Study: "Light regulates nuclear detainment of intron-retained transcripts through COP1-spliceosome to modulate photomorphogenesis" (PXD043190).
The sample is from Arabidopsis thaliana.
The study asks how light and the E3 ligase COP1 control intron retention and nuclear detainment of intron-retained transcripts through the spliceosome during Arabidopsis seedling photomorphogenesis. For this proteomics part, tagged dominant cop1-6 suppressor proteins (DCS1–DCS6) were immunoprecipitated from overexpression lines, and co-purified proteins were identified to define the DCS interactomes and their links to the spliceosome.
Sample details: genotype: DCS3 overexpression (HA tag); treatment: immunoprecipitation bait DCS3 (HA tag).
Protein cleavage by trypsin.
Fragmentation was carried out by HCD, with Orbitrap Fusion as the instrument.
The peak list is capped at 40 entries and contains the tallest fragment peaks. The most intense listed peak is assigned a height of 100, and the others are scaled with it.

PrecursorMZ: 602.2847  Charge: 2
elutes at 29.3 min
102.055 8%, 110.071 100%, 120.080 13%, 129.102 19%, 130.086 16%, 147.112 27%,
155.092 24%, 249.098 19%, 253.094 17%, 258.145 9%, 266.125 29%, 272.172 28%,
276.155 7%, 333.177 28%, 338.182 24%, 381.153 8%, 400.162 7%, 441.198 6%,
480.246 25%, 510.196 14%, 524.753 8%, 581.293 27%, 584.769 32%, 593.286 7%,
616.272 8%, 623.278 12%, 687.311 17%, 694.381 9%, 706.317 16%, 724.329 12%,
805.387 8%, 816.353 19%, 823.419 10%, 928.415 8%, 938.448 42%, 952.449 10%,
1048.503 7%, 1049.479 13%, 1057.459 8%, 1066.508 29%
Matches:
1. HQDEITFGEK (prob. 99%)
Mods: none
Formula: C52H78N14O19
Calculated monoisotopic mass: 1202.5568 Da
Explained intensity: 72%
Backbone bonds with an ion: 9 of 9
Neutral mass: 1202.555 Da
Residues whose order the peaks leave open: none
Matched peaks: 147.11 y(1)+, 276.16 y(2)+, 333.18 y(3)+, 480.25 y(4)+, 581.29 y(5)+, 694.38 y(6)+, 823.42 y(7)+, 938.45 y(8)+, 1066.51 y(9)+, 266.13 b(2)+, 381.15 b(3)+, 510.20 b(4)+, 623.28 b(5)+, 724.33 b(6)+, 928.42 b(8)+, 1057.46 b(9)+, 129.10 y(1)-H2O+, 130.09 y(1)-NH3+, 258.15 y(2)-H2O+, 1048.50 y(9)-H2O+, 1049.48 y(9)-NH3+, 524.75 y(9)-H2O++, 249.10 b(2)-NH3+, 706.32 b(6)-H2O+, 593.29 p-H2O++, 102.06 immonium E, 110.07 immonium H, 120.08 immonium F